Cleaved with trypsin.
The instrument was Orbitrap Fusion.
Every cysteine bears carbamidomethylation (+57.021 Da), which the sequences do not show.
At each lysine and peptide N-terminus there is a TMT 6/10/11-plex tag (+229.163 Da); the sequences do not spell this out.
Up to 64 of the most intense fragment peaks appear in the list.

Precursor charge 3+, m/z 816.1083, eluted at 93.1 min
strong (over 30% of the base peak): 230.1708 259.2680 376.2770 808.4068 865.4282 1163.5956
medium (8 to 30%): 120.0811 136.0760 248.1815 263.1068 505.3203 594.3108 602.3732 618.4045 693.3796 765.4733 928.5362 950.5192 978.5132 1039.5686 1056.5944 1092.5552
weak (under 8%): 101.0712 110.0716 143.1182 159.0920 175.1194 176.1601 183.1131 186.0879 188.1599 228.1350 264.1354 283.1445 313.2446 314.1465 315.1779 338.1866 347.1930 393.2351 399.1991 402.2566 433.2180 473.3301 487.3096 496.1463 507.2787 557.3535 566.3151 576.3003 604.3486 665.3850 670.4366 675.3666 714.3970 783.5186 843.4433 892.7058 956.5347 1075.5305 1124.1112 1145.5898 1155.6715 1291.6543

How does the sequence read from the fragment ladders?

A neutral mass of 2445.303 Da follows from the precursor at m/z 816.1083 with charge 3+.

The y ions, taken from the C-terminus, build up from water plus a proton (19.018):
y1 376.2770: +357.2592 = K(+229.16)
y2 505.3203: +129.0433 = E
y3 618.4045: +113.0842 = L/I
y4 765.4733: +147.0688 = F
y5 928.5362: +163.0629 = Y
y6 1056.5944: +128.0582 = Q
y7 1155.6715: +99.0771 = V
Intact peptide (MH+) less the final y ion: 1290.64 = a gap, not read here

The b series is read from the N-terminus and starts from a proton (1.007):
b1 393.2351: +392.2278 = Y with the terminal +229.16
b2 507.2787: +114.0436 = N
b3 594.3108: +87.0321 = S
b4 693.3796: +99.0688 = V
b5 808.4068: +115.0272 = a gap consistent with D
b6 865.4282: +57.0214 = G
b7 978.5132: +113.0850 = L/I
b8 1092.5552: +114.0420 = N
b9 1163.5956: +71.0404 = A
b10 1291.6543: +128.0587 = Q

Reading, N- to C-terminus: YNSV{115.0272}GLNAQVQYFLEK (unresolved stretches are given as masses). L = Leu or Ile.

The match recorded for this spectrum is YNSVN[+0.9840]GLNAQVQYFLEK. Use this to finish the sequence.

115.0272 = N[+0.9840] (calculated 115.027)
Calculated mass 2445.295 Da; observed 2445.303 Da.

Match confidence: almost certain
Ions assigned:
376.2770  y(1) +K
505.3203  y(2) +E
618.4045  y(3) +L
765.4733  y(4) +F
928.5362  y(5) +Y
1056.5944  y(6) +Q
1155.6715  y(7) +V
393.2351  b(1) +Y
507.2787  b(2) +N
594.3108  b(3) +S
693.3796  b(4) +V
808.4068  b(5) +N[+0.9840]
865.4282  b(6) +G
978.5132  b(7) +L
1092.5552  b(8) +N
1163.5956  b(9) +A
1291.6543  b(10) +Q
487.3096  y(2)-18
1039.5686  y(6)-17
576.3003  b(3)-18
675.3666  b(4)-18
1075.5305  b(8)-17
1145.5898  b(9)-18
566.3151  a(3)
665.3850  a(4)
950.5192  a(7)
186.0879  int. NA
228.1350  int. LN
314.1465  int. NAQ
101.0712  imm Q
120.0811  imm F
136.0760  imm Y
230.1708  intact tag